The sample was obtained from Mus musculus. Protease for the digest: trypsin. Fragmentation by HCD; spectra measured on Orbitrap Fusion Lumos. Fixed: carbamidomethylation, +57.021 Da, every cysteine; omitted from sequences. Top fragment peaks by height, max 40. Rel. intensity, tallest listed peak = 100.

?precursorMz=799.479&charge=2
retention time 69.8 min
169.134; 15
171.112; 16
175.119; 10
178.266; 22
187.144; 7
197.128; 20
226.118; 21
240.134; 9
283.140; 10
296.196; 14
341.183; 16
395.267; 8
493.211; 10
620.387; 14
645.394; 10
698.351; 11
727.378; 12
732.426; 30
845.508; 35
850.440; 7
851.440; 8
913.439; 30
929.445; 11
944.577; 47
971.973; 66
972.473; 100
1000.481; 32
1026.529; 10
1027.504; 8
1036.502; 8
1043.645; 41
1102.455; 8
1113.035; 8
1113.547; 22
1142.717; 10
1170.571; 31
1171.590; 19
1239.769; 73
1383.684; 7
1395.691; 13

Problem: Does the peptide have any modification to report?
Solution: The answer is no.

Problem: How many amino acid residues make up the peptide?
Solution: 16 residues in total.

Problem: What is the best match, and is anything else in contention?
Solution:
#1 IGSTPVVVLSGLNTIK (prob. 99%)

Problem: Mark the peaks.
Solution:
mz,ion
1239.769,y(12)
944.577,y(9)
1043.645,y(10)
845.508,y(8)
732.426,y(7)
341.183,b(4)-H2O
171.112,b(2)
620.387,y(12)^2
296.196,PVV internal
1142.717,y(11)
645.394,y(6)
240.134,b(3)-H2O
395.267,PVVV internal